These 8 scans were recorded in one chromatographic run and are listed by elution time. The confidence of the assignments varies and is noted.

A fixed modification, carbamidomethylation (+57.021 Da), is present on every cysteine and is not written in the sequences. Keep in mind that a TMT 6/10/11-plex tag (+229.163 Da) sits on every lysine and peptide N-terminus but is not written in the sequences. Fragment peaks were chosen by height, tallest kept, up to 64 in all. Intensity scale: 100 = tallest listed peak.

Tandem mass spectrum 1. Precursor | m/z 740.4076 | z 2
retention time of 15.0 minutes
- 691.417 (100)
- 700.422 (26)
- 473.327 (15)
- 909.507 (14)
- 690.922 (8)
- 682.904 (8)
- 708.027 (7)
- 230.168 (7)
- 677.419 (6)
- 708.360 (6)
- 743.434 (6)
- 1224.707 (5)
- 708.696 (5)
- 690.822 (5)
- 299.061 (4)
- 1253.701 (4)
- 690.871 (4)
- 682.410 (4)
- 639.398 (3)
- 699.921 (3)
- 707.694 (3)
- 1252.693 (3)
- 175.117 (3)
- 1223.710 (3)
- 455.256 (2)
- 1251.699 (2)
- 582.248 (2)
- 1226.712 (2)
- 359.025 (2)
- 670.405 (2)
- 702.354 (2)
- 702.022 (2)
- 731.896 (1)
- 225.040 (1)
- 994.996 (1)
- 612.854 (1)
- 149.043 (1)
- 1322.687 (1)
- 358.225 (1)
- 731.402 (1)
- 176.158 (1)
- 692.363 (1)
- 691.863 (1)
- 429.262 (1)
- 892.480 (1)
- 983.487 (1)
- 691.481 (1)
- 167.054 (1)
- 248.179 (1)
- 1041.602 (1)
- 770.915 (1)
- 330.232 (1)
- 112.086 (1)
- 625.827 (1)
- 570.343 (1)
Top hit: QAASRPS[Phospho]PK
P(correct): 95%
Other possibilities: none
Intensity explained: 50% | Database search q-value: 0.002 | Protein match: Serine/arginine repetitive matrix 2 (srrm2, F1QLP6) | Neutral mass: 1478.801 Da | Stretches of unproven order: A3-R5, P6-S7, P8-K9
Annotated peaks: 473.327 (y2) | 358.225 (b1) | 429.262 (b2) | 743.434 (b5) | 639.398 (y4-H3PO4) | 909.507 (b7-H3PO4) | 455.256 (b7-H3PO4^2) | 330.232 (a1) | 691.417 (prec-H3PO4^2) | 731.402 (prec-H2O^2) | 731.896 (prec-NH3^2) | 112.086 (Imm-R-NH3)

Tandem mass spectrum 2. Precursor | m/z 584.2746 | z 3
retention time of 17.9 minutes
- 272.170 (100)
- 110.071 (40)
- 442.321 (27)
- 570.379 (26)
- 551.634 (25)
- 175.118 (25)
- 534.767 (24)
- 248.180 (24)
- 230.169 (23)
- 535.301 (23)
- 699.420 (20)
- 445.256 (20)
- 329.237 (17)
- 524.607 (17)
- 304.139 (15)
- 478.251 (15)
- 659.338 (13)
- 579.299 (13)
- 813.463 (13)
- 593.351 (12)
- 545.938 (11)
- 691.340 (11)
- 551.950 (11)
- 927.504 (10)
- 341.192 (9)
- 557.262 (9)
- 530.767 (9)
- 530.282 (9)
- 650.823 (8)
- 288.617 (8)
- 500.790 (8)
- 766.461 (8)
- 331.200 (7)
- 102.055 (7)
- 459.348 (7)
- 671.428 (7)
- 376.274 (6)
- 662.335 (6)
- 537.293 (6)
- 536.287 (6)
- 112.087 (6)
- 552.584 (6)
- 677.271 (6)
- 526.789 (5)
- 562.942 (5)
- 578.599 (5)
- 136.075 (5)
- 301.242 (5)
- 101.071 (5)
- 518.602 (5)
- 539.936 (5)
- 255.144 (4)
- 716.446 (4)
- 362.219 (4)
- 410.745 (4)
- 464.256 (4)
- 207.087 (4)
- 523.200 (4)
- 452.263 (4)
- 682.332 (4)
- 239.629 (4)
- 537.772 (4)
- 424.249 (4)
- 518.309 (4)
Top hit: VLQENNM[Oxidation]THS[Phospho]PR
P(correct): 99%
Other possibilities: none
Intensity explained: 54% | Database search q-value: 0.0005 | Protein match: Oxysterol-binding protein-related protein 3a isoform X1 (osbpl3a, A0AC58HY28) | Neutral mass: 1749.802 Da | Stretches of unproven order: H9-S10
Annotated peaks: 175.118 (y1) | 272.170 (y2) | 288.617 (y4^2) | 677.271 (y5) | 329.237 (b1) | 442.321 (b2) | 570.379 (b3) | 699.420 (b4) | 813.463 (b5) | 927.504 (b6) | 255.144 (y2-NH3) | 341.192 (y3-H3PO4) | 478.251 (y4-H3PO4) | 239.629 (y4-H3PO4^2) | 579.299 (y5-H3PO4) | 691.340 (b10-H3PO4^2) | 301.242 (a1) | 671.428 (a4) | 562.942 (prec-CH4SO^3) | 578.599 (prec-NH3^3) | 101.071 (Imm-Q) | 102.055 (Imm-E) | 110.071 (Imm-H) | 112.087 (Imm-R-NH3) | 230.169 (intact tag)

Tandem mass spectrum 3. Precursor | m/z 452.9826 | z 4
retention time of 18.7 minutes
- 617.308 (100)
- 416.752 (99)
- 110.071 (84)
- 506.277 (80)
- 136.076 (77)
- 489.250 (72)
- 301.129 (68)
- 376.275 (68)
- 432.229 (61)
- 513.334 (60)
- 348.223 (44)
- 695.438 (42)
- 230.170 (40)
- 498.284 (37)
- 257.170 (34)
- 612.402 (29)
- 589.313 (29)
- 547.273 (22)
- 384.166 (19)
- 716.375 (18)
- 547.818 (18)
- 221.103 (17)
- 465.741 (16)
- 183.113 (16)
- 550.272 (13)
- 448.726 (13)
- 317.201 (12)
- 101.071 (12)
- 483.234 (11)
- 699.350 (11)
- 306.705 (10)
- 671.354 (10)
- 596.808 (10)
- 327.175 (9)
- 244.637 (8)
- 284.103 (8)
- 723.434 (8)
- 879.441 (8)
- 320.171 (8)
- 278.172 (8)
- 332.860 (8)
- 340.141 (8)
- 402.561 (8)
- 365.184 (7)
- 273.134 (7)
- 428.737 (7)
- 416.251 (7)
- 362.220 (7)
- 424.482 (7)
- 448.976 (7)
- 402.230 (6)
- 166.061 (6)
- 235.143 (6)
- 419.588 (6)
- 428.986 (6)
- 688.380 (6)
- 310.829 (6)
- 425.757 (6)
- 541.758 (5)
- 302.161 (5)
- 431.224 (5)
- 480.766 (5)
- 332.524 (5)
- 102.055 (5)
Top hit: SDGQVYHT[Phospho]VHK
P(correct): 99%
Other possibilities: none
Intensity explained: 78% | Protein match: Sodium-dependent phosphate transporter 2 isoform X1 (slc20a2, A0AC58G7F3) | Neutral mass: 1807.901 Da | Stretches of unproven order: H7-T8
Annotated peaks: 376.275 (y1) | 513.334 (y2) | 257.170 (y2^2) | 612.402 (y3) | 306.705 (y3^2) | 465.741 (y5^2) | 310.829 (y5^3) | 547.273 (y6^2) | 365.184 (y6^3) | 596.808 (y7^2) | 317.201 (b1) | 432.229 (b2) | 489.250 (b3) | 617.308 (b4) | 716.375 (b5) | 879.441 (b6) | 695.438 (y4-H3PO4) | 348.223 (y4-H3PO4^2) | 416.752 (y5-H3PO4^2) | 498.284 (y6-H3PO4^2) | 547.818 (y7-H3PO4^2) | 699.350 (b5-NH3) | 550.272 (b8-H3PO4^2) | 589.313 (a4) | 688.380 (a5) | 448.726 (prec-NH3^4) | 273.134 (YH-CO internal) | 301.129 (YH internal) | 101.071 (Imm-Q) | 110.071 (Imm-H) | 136.076 (Imm-Y) | 230.170 (intact tag) | 448.976 (prec-NH3^4 iso1)

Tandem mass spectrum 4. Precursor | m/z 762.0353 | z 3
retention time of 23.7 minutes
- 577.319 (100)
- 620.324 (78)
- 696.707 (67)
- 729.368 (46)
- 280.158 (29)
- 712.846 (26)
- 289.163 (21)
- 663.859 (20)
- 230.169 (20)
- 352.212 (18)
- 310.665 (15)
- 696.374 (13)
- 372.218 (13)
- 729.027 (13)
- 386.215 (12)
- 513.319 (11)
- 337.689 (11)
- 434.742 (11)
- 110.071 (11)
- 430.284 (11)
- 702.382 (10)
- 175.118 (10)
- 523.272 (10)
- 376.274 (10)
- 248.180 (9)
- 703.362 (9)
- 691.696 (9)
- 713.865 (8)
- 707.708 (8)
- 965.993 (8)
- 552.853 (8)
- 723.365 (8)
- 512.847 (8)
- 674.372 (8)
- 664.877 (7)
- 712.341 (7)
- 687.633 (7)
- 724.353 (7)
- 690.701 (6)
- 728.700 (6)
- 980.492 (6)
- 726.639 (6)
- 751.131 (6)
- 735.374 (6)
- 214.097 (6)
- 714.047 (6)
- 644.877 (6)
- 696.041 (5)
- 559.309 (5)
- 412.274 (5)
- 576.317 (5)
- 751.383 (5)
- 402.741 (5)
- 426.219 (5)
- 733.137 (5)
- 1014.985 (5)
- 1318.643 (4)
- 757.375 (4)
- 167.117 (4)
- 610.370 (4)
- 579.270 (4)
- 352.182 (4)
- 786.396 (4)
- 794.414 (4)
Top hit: LSM[Oxidation]PPPPTTTNTT[Phospho]PPHNR
P(correct): 90%
Other possibilities: none
Intensity explained: 40% | Protein match: Ral GTPase-activating protein subunit beta (ralgapb, A0A8M9Q110) | Neutral mass: 2283.084 Da | Stretches of unproven order: L1-S2, P5-T13
Annotated peaks: 175.118 (y1) | 289.163 (y2) | 426.219 (y3) | 523.272 (y4) | 620.324 (y5) | 310.665 (y5^2) | 430.284 (b2) | 577.319 (b3) | 674.372 (b4) | 703.362 (y6-H3PO4) | 352.182 (y6-H3PO4^2) | 1318.643 (y12-H3PO4) | 412.274 (b2-H2O) | 513.319 (b3-CH4SO) | 559.309 (b3-H2O) | 610.370 (b4-CH4SO) | 110.071 (Imm-H) | 230.169 (intact tag)

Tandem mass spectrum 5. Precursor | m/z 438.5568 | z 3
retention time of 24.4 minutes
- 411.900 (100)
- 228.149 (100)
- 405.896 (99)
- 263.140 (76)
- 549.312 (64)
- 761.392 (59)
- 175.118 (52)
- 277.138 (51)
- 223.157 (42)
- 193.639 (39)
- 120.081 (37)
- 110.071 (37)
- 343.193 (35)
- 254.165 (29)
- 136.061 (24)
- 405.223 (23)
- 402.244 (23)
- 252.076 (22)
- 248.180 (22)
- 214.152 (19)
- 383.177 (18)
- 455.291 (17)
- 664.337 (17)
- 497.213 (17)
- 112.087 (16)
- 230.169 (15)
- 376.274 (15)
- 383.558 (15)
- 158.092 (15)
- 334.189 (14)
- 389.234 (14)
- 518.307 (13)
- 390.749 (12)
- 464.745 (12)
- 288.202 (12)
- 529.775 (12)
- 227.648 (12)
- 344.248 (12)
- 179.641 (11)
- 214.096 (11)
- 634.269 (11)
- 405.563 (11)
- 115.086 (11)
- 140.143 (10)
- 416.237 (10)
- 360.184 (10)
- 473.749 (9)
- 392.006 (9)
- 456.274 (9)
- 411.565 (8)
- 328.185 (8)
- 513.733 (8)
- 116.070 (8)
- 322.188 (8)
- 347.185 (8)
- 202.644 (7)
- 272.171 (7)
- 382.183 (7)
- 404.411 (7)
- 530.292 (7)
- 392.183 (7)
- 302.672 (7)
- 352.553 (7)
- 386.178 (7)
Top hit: RS[Phospho]PDFNLR
P(correct): 99%
Other possibilities: none
Intensity explained: 47% | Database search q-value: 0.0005 | Protein match: Decapping and exoribonuclease protein (dxo, A0AC58J4G4) | Neutral mass: 1312.649 Da | Stretches of unproven order: none
Annotated peaks: 175.118 (y1) | 288.202 (y2) | 402.244 (y3) | 549.312 (y4) | 664.337 (y5) | 761.392 (y6) | 193.639 (b1^2) | 277.138 (b2^2) | 383.177 (b4^2) | 513.733 (b6^2) | 158.092 (y1-NH3) | 455.291 (b2-H3PO4) | 228.149 (b2-H3PO4^2) | 334.189 (b4-H3PO4^2) | 464.745 (b6-H3PO4^2) | 405.896 (prec-H3PO4^3) | 112.087 (Imm-R-NH3) | 120.081 (Imm-F) | 230.169 (intact tag)

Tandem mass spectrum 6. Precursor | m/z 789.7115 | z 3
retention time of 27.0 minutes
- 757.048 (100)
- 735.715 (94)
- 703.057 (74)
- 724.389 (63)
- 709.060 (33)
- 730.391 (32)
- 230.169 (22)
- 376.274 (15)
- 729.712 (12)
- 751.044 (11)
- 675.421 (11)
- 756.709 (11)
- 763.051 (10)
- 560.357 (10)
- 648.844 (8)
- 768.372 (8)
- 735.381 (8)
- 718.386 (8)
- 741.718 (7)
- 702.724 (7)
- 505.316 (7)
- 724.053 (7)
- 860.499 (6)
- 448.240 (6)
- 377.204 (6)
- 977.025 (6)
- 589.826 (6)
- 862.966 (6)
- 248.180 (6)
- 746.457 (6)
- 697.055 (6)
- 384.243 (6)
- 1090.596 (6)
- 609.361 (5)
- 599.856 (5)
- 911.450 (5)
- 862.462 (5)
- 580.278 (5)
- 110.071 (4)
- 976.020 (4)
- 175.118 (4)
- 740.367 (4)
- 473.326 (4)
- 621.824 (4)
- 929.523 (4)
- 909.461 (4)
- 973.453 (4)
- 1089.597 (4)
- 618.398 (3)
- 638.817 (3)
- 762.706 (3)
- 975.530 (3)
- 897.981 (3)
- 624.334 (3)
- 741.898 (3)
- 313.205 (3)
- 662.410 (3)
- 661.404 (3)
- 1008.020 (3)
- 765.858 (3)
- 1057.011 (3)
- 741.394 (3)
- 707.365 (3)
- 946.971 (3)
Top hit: M[Oxidation]APQS[Phospho]SGSLRS[Phospho]NAGIEK
P(correct): 40%
Other possibilities: M[Oxidation]APQSSGS[Phospho]LRS[Phospho]NAGIEK, 30%; M[Oxidation]APQSS[Phospho]GSLRS[Phospho]NAGIEK, 30%
The fragments leave the site open.
Neutral mass: 2366.113 Da
Annotated peaks (best match): 376.274 (y1) | 505.316 (y2) | 618.398 (y3) | 675.421 (y4) | 746.457 (y5) | 860.499 (y6) | 648.844 (y9^2) | 377.204 (b1) | 448.240 (b2) | 929.523 (y7-H3PO4) | 599.856 (y9-H3PO4^2) | 911.450 (y15-H3PO4^2) | 946.971 (y16-H3PO4^2) | 384.243 (b2-CH4SO) | 973.453 (b8-H3PO4) | 621.824 (b10-H3PO4^2) | 757.048 (prec-H3PO4^3) | 768.372 (prec-CH4SO^3) | 230.169 (intact tag)

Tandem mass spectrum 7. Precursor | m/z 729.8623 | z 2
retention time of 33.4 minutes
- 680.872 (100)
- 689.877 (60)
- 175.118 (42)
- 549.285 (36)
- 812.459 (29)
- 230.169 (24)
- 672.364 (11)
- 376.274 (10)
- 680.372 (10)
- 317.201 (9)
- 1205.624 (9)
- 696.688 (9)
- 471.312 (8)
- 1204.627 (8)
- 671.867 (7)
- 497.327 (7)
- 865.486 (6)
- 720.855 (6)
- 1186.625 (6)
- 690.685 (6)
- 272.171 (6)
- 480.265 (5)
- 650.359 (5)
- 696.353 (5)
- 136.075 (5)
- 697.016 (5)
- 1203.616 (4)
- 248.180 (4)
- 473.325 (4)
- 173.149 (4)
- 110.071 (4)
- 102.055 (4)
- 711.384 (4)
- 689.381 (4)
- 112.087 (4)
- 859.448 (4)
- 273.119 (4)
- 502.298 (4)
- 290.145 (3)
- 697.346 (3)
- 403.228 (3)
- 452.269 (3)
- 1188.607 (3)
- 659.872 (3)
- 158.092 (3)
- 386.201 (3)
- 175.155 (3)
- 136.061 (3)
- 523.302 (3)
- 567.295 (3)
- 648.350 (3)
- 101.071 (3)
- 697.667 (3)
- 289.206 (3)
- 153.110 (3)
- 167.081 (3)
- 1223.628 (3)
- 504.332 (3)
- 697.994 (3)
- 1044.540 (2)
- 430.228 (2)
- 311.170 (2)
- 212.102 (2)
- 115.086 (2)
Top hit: SYS[Phospho]PNVVLDR
P(correct): 99%
Other possibilities: none
Intensity explained: 55% | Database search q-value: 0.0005 | Protein match: Caspase recruitment domain-containing protein 9 isoform X1 (card9, A0A8M3ASN6) | Neutral mass: 1457.710 Da | Stretches of unproven order: P4-V6
Annotated peaks: 175.118 (y1) | 290.145 (y2) | 403.228 (y3) | 502.298 (y4) | 812.459 (y7) | 317.201 (b1) | 480.265 (b2) | 158.092 (y1-NH3) | 273.119 (y2-NH3) | 386.201 (y3-NH3) | 1044.540 (y9-H3PO4) | 549.285 (b3-H3PO4) | 859.448 (b6-H3PO4) | 1186.625 (b9-H3PO4) | 289.206 (a1) | 452.269 (a2) | 680.872 (prec-H3PO4^2) | 720.855 (prec-H2O^2) | 212.102 (PN internal) | 311.170 (PNV internal) | 112.087 (Imm-R-NH3) | 136.075 (Imm-Y) | 230.169 (intact tag)

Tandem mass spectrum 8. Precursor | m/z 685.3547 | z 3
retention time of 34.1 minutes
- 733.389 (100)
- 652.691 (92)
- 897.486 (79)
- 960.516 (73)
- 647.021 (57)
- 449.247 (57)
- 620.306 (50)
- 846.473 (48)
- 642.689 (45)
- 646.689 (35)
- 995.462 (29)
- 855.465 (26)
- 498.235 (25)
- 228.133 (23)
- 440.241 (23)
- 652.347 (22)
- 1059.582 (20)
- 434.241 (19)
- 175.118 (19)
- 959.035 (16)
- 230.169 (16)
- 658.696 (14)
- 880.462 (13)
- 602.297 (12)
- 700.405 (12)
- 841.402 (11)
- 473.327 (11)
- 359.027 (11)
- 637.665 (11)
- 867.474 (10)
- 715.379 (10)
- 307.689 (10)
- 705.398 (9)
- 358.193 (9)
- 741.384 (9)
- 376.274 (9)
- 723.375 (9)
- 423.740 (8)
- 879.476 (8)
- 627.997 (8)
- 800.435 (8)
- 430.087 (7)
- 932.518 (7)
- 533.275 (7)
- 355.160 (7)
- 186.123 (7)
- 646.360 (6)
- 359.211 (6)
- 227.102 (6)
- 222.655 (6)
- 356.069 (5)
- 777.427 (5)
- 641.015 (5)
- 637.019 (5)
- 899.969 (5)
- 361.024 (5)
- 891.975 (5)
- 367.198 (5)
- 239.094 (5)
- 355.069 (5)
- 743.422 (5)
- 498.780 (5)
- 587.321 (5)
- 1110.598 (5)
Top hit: ESSSILNVPGES[Phospho]TLRR
P(correct): 95%
Other possibilities: none
Intensity explained: 59% | Protein match: non-specific serine/threonine protein kinase (mink1, A0A8M9QDG2) | Neutral mass: 2053.042 Da | Stretches of unproven order: P9-T13, L14-R15
Annotated peaks: 175.118 (y1) | 222.655 (y3^2) | 995.462 (y8) | 498.235 (y8^2) | 359.211 (b1) | 533.275 (b3) | 620.306 (b4) | 733.389 (b5) | 846.473 (b6) | 960.516 (b7) | 1059.582 (b8) | 307.689 (y5-H3PO4^2) | 800.435 (y7-H3PO4) | 897.486 (y8-H3PO4) | 449.247 (y8-H3PO4^2) | 498.780 (y9-H3PO4^2) | 1110.598 (y10-H3PO4) | 602.297 (b4-H2O) | 715.379 (b5-H2O) | 705.398 (a5) | 932.518 (a7) | 652.691 (prec-H3PO4^3) | 228.133 (LN internal) | 230.169 (intact tag)

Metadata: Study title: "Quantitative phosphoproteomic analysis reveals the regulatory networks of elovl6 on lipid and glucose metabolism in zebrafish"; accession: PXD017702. Organism(s): Danio rerio. Experimental condition: material: liver; extract: IMAC phosphopeptide enrichment; tmt mix: wild type and elovl6 knockout livers. The enzyme used for digestion was trypsin. The peptide ions were fragmented by HCD; the mass spectrometer was Q Exactive Plus.